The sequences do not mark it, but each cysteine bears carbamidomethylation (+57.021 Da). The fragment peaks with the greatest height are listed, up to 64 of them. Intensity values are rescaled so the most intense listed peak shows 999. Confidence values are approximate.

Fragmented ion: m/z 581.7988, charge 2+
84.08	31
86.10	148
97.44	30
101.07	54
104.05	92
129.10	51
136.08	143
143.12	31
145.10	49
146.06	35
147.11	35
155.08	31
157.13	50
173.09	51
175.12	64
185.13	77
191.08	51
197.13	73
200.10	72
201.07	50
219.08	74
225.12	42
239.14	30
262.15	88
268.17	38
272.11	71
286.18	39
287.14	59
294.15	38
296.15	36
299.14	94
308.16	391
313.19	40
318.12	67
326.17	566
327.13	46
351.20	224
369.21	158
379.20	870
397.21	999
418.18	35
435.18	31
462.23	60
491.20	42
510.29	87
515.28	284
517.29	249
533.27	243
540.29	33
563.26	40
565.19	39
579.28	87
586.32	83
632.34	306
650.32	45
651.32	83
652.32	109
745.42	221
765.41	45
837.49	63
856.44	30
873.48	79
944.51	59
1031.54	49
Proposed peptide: MSAQLVAAESR - 0.99
Monoisotopic mass: 1161.5812 Da
Precursor mass error: +1.6 ppm
Cleavages seen: 9 of 10
What each peak is: 308.16 -> y6-NH3++, 632.34 -> y6+, 533.27 -> y5+, 745.42 -> y7+, 86.10 -> immonium L/I, 104.05 -> immonium M, 262.15 -> y2+, 873.48 -> y8+, 219.08 -> b2+, 272.11 -> b3-H2O+, 175.12 -> y1+, 462.23 -> y4+, 944.51 -> y9+, 287.14 -> internal SAQ, 101.07 -> immonium Q, 191.08 -> a2+, 201.07 -> b2-H2O+, 1031.54 -> y10+, 313.19 -> internal AQL, 418.18 -> b4+, 856.44 -> y8-NH3+

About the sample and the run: Taxonomy: Mus musculus. Conditions of this sample: material: whole brain lysate immunoprecipitate; treatment: anti-Gαo IP, GDP; dose: 100 µM nucleotide; extract: gel plug in-gel tryptic digest. Digestion enzyme: trypsin. Recorded with HCD fragmentation (instrument: Q Exactive Plus).